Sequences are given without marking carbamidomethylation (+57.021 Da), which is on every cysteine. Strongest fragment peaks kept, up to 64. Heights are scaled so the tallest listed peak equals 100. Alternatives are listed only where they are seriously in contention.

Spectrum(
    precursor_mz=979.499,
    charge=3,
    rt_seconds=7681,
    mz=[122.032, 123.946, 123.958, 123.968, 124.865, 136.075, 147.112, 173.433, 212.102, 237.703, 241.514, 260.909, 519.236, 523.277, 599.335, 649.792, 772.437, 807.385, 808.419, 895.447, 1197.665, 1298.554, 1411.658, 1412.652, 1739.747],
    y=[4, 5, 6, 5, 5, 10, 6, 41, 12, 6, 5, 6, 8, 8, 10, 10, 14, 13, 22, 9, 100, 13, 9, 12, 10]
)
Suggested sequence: HLTELDVSCNEIQTVPSQIGNLEALR
Estimated probability: 0.60
Precursor neutral mass: 2935.475 Da
Marked peaks: b9-H2O²⁺ (519.236) | y11²⁺ (599.335) | b11²⁺ (649.792) | y7 (772.437) | b7 (808.419) | b8 (895.447) | y11 (1197.665) | b11 (1298.554) | b12 (1411.658) | b12 M+1 (1412.652)

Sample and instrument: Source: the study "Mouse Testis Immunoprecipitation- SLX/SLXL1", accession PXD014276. Sample source (organism): Mus musculus. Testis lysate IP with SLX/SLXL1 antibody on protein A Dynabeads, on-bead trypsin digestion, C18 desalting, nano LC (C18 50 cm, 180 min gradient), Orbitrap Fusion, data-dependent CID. Experimental condition: material: testis lysate; treatment: SLX/SLXL1 antibody immunoprecipitation. Enzyme used for proteolysis: trypsin. Fragmentation method: HCD.